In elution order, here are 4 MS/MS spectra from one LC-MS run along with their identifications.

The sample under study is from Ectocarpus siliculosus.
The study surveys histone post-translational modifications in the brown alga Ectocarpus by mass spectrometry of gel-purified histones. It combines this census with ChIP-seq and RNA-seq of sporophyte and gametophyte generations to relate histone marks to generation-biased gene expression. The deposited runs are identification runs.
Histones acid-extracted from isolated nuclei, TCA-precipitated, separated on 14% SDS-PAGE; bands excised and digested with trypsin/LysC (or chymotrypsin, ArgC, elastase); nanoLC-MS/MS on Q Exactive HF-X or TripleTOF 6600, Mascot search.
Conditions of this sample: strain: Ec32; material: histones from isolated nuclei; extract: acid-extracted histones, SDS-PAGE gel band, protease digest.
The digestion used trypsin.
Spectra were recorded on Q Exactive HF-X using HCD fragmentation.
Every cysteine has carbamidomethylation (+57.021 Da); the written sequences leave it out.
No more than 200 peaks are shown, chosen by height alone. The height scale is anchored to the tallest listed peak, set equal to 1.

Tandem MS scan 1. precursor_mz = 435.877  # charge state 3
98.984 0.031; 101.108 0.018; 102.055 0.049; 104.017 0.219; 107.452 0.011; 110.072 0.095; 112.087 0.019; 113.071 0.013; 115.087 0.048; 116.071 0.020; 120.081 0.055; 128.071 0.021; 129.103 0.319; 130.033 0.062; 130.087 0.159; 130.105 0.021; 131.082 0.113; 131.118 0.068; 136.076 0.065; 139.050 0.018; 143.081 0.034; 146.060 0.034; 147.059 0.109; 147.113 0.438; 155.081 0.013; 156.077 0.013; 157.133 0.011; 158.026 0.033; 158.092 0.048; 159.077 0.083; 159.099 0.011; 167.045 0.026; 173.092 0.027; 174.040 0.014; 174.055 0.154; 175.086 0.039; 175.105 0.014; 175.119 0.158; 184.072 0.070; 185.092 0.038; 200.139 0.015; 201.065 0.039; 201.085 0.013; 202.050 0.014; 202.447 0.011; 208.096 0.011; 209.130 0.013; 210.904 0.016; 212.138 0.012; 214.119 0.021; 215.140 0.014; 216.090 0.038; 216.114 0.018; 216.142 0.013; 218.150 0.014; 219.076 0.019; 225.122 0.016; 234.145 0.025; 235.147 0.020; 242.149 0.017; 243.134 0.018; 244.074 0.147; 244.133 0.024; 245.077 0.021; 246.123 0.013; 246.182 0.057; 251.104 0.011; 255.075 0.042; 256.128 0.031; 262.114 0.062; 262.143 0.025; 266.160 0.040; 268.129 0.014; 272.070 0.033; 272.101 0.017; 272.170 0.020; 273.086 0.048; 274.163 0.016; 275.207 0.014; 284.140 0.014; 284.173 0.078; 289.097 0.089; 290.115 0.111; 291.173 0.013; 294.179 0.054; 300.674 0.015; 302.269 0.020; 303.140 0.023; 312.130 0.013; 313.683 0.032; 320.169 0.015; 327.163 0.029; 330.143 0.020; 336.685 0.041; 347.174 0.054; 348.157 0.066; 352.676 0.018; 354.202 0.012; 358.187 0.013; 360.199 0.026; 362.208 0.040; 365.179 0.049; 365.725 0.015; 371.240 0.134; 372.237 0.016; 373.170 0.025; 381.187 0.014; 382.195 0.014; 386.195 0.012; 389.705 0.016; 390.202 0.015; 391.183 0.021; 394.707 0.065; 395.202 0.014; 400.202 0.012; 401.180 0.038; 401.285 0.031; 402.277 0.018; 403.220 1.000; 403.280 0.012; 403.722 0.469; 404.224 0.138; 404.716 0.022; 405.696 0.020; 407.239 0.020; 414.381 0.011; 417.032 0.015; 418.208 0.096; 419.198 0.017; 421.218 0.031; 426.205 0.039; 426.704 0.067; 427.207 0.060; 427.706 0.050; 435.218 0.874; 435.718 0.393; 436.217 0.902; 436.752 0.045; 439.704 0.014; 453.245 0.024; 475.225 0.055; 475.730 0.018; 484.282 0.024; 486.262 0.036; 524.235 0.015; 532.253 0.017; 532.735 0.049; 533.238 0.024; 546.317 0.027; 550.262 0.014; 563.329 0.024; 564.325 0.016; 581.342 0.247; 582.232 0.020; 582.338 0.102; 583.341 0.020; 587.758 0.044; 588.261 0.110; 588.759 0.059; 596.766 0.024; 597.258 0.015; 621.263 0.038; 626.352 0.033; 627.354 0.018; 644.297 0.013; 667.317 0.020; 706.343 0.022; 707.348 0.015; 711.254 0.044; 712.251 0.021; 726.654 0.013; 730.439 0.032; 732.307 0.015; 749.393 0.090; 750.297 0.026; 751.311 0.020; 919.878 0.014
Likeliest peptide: LQDAKETEEDK, 90%
Neutral mass: 1304.609 Da
Stretches of unproven order: T7-E8
Fragment assignments: [(147.113, "y1"), (129.103, "y1-H2O"), (130.087, "y1-NH3"), (588.261, "y10-NH3²⁺"), (588.759, "y10-NH3²⁺ isotope"), (475.225, "y8²⁺"), (102.055, "E immonium"), (532.735, "y9²⁺"), (587.758, "y10-H2O²⁺"), (621.263, "y5"), (750.297, "y6"), (373.170, "y3-H2O"), (262.143, "y2"), (244.133, "y2-H2O"), (533.238, "y9²⁺ isotope"), (596.766, "y10²⁺"), (130.105, "y1-H2O isotope"), (391.183, "y3"), (101.108, "K immonium"), (475.730, "y8²⁺ isotope"), (242.149, "b2"), (225.122, "b2-NH3"), (732.307, "y6-H2O"), (524.235, "y9-NH3²⁺"), (439.704, "y7²⁺")]

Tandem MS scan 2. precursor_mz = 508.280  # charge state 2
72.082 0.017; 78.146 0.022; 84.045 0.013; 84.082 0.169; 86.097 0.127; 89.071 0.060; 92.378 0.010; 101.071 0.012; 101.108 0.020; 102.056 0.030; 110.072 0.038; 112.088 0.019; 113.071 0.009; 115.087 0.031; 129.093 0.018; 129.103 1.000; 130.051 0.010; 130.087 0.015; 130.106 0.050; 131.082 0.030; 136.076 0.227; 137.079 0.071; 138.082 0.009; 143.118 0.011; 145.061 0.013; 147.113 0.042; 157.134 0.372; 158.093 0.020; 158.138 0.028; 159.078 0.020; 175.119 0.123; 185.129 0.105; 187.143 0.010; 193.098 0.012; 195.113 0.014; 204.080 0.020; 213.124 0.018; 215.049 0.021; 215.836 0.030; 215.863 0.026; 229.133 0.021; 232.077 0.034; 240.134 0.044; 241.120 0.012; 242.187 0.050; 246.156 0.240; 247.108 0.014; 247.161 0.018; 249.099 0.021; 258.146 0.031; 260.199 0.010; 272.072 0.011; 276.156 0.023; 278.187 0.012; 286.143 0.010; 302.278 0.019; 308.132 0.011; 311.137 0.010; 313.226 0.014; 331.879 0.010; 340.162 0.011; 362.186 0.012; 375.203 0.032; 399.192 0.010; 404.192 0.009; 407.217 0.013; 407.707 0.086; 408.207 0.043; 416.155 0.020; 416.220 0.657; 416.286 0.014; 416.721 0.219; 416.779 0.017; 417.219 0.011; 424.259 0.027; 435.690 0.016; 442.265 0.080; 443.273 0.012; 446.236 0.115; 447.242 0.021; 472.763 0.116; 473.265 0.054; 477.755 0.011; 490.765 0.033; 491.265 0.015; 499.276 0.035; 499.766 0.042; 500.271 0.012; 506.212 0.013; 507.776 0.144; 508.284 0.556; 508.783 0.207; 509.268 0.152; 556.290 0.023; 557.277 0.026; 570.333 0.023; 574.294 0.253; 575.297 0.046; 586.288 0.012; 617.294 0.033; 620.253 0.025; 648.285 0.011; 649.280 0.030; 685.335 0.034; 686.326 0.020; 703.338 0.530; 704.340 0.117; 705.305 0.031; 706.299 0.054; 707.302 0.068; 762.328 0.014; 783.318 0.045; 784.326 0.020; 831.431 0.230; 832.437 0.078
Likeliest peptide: ALKEQAEAR, 99%
Neutral mass: 1014.545 Da
Stretches of unproven order: none
Fragment assignments: [(416.220, "y7²⁺"), (508.284, "p²⁺"), (703.338, "y6"), (157.134, "a2"), (574.294, "y5"), (246.156, "y2"), (831.431, "y7"), (416.721, "y7²⁺ isotope"), (508.783, "p²⁺ isotope"), (84.082, "K-NH3 immonium"), (86.097, "L/I immonium"), (175.119, "y1"), (704.340, "y6 isotope"), (472.763, "y8²⁺"), (446.236, "y4"), (185.129, "b2"), (407.707, "y7-NH3²⁺"), (442.265, "b4"), (832.437, "y7 isotope"), (473.265, "y8²⁺ isotope"), (242.187, "internal LK"), (575.297, "y5 isotope"), (240.134, "internal KE-H2O"), (408.207, "y7-NH3²⁺ isotope"), (499.766, "p-NH3²⁺"), (499.276, "p-H2O²⁺"), (375.203, "y3"), (258.146, "internal KE"), (102.056, "E immonium"), (158.138, "a2 isotope"), (424.259, "b4-H2O"), (556.290, "y5-H2O"), (447.242, "y4 isotope"), (229.133, "y2-NH3"), (158.093, "y1-NH3"), (101.108, "K immonium"), (112.088, "R-NH3 immonium"), (247.161, "y2 isotope"), (213.124, "b4-NH3²⁺"), (313.226, "b3"), (407.217, "y7-H2O²⁺"), (84.045, "E-H2O immonium"), (443.273, "b4 isotope"), (500.271, "p-NH3²⁺ isotope"), (101.071, "Q immonium"), (417.219, "y7²⁺ 2nd isotope")]

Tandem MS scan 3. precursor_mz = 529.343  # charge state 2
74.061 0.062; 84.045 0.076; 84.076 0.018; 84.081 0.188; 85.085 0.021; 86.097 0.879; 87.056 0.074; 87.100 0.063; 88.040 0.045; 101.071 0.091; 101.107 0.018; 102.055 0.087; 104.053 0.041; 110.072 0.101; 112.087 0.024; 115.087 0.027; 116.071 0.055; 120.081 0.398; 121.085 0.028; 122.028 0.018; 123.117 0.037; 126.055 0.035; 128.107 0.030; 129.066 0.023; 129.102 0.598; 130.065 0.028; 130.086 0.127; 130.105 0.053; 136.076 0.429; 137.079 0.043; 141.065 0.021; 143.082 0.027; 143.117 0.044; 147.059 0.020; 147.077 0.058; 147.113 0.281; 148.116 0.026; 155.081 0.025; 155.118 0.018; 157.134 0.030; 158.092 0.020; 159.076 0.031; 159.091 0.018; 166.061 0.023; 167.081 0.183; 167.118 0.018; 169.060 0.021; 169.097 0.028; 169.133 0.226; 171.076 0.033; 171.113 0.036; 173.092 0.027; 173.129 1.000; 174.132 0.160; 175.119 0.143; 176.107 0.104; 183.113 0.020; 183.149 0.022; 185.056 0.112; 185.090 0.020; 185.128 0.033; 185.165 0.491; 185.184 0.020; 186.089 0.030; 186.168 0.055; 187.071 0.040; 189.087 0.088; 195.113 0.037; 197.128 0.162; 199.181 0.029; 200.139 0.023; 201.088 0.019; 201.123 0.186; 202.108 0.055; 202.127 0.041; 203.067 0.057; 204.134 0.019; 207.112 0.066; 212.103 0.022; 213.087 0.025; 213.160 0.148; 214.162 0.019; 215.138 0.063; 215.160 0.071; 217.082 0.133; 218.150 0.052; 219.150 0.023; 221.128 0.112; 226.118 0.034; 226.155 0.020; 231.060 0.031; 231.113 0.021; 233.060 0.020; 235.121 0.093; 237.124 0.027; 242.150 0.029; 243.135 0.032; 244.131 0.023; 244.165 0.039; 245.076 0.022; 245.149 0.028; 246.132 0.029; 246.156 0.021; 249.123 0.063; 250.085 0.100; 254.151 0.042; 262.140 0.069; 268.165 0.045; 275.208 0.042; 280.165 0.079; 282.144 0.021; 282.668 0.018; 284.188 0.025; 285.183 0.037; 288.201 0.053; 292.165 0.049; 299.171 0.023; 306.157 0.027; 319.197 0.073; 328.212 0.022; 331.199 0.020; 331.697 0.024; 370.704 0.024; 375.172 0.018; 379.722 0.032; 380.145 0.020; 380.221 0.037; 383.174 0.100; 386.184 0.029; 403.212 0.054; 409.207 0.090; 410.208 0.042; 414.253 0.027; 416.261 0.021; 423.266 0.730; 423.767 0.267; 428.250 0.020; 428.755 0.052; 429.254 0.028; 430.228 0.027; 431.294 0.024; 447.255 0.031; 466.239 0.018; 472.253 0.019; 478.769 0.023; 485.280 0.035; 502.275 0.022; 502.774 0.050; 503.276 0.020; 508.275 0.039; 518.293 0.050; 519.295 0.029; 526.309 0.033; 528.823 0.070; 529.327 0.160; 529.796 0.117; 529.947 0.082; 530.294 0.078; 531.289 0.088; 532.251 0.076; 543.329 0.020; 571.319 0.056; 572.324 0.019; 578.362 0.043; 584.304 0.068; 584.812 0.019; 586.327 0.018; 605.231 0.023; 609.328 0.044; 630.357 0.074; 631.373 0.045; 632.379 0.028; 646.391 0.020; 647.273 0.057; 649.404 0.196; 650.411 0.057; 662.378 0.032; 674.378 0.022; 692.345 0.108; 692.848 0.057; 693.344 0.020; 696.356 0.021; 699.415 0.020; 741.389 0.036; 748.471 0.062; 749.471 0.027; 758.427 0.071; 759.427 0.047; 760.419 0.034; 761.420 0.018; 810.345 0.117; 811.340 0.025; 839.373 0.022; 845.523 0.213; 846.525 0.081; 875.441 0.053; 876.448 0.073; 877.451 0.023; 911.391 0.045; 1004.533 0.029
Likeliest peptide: LVPVAFGVKK, 99%
Neutral mass: 1056.671 Da
Stretches of unproven order: L1-V2, G7-V8
Fragment assignments: [(86.097, "L/I immonium"), (423.266, "y8²⁺"), (129.102, "y1-H2O"), (185.165, "a2"), (120.081, "F immonium"), (147.113, "y1"), (423.767, "y8²⁺ isotope"), (845.523, "y8"), (649.404, "y6"), (84.081, "K-NH3 immonium"), (213.160, "b2"), (130.086, "y1-NH3"), (846.525, "y8 isotope"), (87.100, "L/I immonium isotope"), (748.471, "y7"), (650.411, "y6 isotope"), (186.168, "a2 isotope"), (130.105, "y1-H2O isotope"), (268.165, "internal PVA"), (578.362, "y5"), (275.208, "y2"), (121.085, "F immonium isotope"), (749.471, "y7 isotope"), (148.116, "y1 isotope"), (431.294, "y4"), (85.085, "K-NH3 immonium isotope"), (472.253, "internal PVAFG"), (214.162, "b2 isotope"), (101.107, "K immonium")]

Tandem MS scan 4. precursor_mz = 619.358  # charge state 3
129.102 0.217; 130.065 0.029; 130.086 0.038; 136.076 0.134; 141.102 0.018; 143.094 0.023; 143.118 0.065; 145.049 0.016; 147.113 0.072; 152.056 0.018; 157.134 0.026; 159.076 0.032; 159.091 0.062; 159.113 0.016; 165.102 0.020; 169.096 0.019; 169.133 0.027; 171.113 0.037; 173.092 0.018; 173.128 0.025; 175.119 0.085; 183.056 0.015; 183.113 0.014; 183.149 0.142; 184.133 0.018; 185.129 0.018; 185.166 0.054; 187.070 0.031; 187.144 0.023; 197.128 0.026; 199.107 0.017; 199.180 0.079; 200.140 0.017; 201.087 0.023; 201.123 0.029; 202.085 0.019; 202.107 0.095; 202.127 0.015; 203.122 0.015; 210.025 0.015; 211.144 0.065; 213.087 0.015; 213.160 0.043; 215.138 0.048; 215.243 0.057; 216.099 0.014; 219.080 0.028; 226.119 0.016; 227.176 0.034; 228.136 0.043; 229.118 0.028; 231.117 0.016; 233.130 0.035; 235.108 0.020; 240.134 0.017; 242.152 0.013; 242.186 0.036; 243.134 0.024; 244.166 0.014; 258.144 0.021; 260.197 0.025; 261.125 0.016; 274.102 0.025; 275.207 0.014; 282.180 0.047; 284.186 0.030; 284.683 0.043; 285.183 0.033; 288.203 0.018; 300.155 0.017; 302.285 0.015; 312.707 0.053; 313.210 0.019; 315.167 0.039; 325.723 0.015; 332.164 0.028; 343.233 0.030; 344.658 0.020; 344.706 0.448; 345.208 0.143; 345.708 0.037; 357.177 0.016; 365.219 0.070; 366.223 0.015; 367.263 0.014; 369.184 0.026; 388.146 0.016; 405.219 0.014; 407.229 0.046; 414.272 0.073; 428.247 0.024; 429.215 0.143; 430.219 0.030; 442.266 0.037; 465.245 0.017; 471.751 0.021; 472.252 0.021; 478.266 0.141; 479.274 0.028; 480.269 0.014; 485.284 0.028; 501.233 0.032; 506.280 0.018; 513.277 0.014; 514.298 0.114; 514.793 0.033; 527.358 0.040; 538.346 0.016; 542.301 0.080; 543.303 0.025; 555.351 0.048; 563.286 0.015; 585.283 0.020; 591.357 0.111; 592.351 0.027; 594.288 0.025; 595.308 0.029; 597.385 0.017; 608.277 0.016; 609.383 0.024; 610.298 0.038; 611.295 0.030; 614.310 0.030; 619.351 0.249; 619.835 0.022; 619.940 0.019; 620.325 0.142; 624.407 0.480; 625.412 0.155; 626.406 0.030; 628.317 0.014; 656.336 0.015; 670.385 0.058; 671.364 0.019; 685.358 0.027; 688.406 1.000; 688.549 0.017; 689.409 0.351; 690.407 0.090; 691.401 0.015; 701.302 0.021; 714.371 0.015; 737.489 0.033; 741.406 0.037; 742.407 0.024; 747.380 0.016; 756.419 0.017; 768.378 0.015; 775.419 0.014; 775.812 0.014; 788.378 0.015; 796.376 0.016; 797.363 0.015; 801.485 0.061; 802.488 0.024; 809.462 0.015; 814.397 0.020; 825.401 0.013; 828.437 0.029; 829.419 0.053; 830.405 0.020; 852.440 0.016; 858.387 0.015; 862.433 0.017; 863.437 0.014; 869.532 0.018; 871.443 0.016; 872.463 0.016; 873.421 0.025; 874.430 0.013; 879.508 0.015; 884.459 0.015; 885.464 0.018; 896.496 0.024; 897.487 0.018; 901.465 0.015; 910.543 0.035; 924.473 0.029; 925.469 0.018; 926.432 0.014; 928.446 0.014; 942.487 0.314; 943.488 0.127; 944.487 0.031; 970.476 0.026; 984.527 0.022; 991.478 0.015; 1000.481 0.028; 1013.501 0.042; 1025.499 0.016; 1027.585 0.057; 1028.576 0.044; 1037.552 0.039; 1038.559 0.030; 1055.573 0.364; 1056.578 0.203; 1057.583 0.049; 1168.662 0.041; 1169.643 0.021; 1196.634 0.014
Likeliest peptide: LKEAIDASGGLIPLAM[+15.9949]IK, 99%
Neutral mass: 1855.052 Da
Stretches of unproven order: L1-K2, E3-A4
Fragment assignments: [(688.406, "y6"), (624.407, "y6-CH4SO"), (344.706, "y6²⁺"), (1055.573, "b11"), (689.409, "y6 isotope"), (942.487, "b10"), (129.102, "y1-H2O"), (1056.578, "b11 isotope"), (625.412, "y6-CH4SO isotope"), (429.215, "internal PLAM[+15.9949]"), (345.208, "y6²⁺ isotope"), (183.149, "internal IP-CO"), (478.266, "y4"), (943.488, "b10 isotope"), (591.357, "y5"), (690.407, "y6 2nd isotope"), (542.301, "internal PLAM[+15.9949]I"), (199.180, "internal LI-CO"), (414.272, "a4"), (147.113, "y1"), (143.118, "internal GL-CO"), (211.144, "internal IP"), (801.485, "y7"), (670.385, "b6"), (1027.585, "a11"), (312.707, "y6-CH4SO²⁺"), (1057.583, "b11 2nd isotope"), (555.351, "b5"), (282.180, "internal PLA"), (407.229, "y3"), (228.136, "internal GGL"), (1168.662, "b12"), (527.358, "a5"), (315.167, "internal SGGL"), (1037.552, "b11-H2O"), (130.086, "y1-NH3"), (345.708, "y6²⁺ 2nd isotope"), (741.406, "b7"), (442.266, "b4"), (171.113, "internal GL"), (242.186, "b2"), (233.130, "internal M[+15.9949]I-CO"), (227.176, "internal LI"), (737.489, "y7-CH4SO"), (159.076, "internal AS"), (944.487, "b10 2nd isotope"), (187.070, "internal DA"), (1038.559, "b11-H2O isotope"), (343.233, "a3"), (430.219, "internal PLAM[+15.9949] isotope"), (924.473, "b10-H2O"), (201.123, "internal ID-CO"), (828.437, "b8"), (219.080, "internal AM[+15.9949]"), (479.274, "y4 isotope"), (229.118, "internal ID"), (332.164, "internal LAM[+15.9949]"), (157.134, "internal AI-CO"), (260.197, "y2"), (543.303, "internal PLAM[+15.9949]I isotope"), (274.102, "internal DAS"), (742.407, "b7 isotope"), (802.488, "y7 isotope"), (201.087, "internal EA"), (258.144, "internal KE"), (472.252, "b10²⁺ isotope"), (1169.643, "y12-NH3"), (471.751, "b10²⁺"), (313.210, "y6-CH4SO²⁺ isotope"), (185.129, "internal AI"), (885.464, "b9"), (173.092, "internal EA-CO"), (925.469, "b10-H2O isotope"), (240.134, "internal KE-H2O"), (300.155, "internal AID"), (261.125, "internal M[+15.9949]I"), (216.099, "internal ASG")]